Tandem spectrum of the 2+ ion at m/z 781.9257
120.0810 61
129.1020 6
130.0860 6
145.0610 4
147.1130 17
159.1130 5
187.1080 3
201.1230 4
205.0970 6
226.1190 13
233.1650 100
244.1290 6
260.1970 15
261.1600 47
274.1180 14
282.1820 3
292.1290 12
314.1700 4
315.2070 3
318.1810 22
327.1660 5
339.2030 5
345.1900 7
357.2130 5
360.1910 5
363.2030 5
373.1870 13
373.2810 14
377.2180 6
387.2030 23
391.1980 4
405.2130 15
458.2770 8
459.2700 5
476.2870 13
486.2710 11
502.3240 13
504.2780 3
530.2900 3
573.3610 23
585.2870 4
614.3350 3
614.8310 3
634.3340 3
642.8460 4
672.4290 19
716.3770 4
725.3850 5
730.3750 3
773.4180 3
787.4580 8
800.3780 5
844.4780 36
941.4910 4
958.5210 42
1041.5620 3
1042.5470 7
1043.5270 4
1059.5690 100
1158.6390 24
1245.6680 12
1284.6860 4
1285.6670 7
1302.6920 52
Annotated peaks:
  147.1130 y(1) +K
  260.1970 y(2) +L
  373.2810 y(3) +L
  502.3240 y(4) +E
  573.3610 y(5) +A
  672.4290 y(6) +V
  787.4580 y(7) +D
  844.4780 y(8) +G
  958.5210 y(9) +N
  1059.5690 y(10) +T
  530.2900 y(10)++
  1158.6390 y(11) +V
  1245.6680 y(12) +S
  1302.6920 y(13) +G
  725.3850 y(14)++ +F
  261.1600 b(2) +LF
  318.1810 b(3) +G
  405.2130 b(4) +S
  504.2780 b(5) +V
  129.1020 y(1)-H2O
  130.0860 y(1)-NH3
  941.4910 y(9)-NH3
  1041.5620 y(10)-H2O
  1042.5470 y(10)-NH3
  614.3350 y(12)-H2O++
  614.8310 y(12)-NH3++
  1284.6860 y(13)-H2O
  642.8460 y(13)-H2O++
  716.3770 y(14)-H2O++
  387.2030 b(4)-H2O
  486.2710 b(5)-H2O
  233.1650 a(2)
  377.2180 a(4)
  476.2870 a(5)
  773.4180 prec-NH3++
  145.0610 int GS
  159.1130 int SV-CO
  187.1080 int SV
  201.1230 int VT
  205.0970 int FG
  226.1190 int GSV-H2O
  244.1290 int GSV
  274.1180 int FGS-H2O
  292.1290 int FGS
  314.1700 int AEL
  391.1980 int FGSV
  120.0810 imm F
Peptide call: LFGSVTNGDVAELLK
Certainty: near certain, 99%
Intensity explained: 90%
Bonds covered: 14 of 14
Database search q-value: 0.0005
Protein match: Large ribosomal subunit protein bL9 (rplI, Q2SWJ6)
Species: Burkholderia thailandensis

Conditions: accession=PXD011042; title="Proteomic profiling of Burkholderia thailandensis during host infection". The study covers Homo sapiens and Burkholderia thailandensis. Click reaction with biotin-alkyne and streptavidin enrichment; short SDS-PAGE lane cut into 10 bands, in-gel trypsin digestion; nanoLC C18 coupled to Q Exactive, data-dependent top-15, label-free spectral counting. Sample conditions: extract: total lysate (input); fraction: gel band 9. The sample was digested using trypsin. The instrument was Q Exactive.